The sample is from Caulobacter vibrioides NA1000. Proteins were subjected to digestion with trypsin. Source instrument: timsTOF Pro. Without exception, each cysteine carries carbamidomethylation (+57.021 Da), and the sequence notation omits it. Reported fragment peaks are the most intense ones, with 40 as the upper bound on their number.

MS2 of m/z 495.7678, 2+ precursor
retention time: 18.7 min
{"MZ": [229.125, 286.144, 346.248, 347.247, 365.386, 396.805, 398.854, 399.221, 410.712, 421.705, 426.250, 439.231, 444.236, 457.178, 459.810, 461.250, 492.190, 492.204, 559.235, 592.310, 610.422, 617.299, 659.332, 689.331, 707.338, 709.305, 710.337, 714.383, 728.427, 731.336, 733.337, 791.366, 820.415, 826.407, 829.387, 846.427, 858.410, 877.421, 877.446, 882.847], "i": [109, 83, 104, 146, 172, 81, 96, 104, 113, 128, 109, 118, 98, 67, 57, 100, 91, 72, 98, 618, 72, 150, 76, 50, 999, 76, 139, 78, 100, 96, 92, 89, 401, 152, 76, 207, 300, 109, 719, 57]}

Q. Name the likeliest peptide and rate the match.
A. LGIDMDKAK
Reliability: 99%

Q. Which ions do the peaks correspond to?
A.
| m/z | ion |
|---|---|
| 346.248 | y3 |
| 399.221 | b4 |
| 410.712 | y7^2 |
| 439.231 | y8^2 |
| 592.310 | y5 |
| 689.331 | y6-H2O |
| 707.338 | y6 |
| 820.415 | y7 |
| 826.407 | b8-H2O |
| 877.446 | y8 |

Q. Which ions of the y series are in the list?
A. y3, y5, y6, y7 and y8.

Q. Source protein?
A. Outer membrane protein (CCNA_01956, A0A0H3C8M2), residues 178 to 186.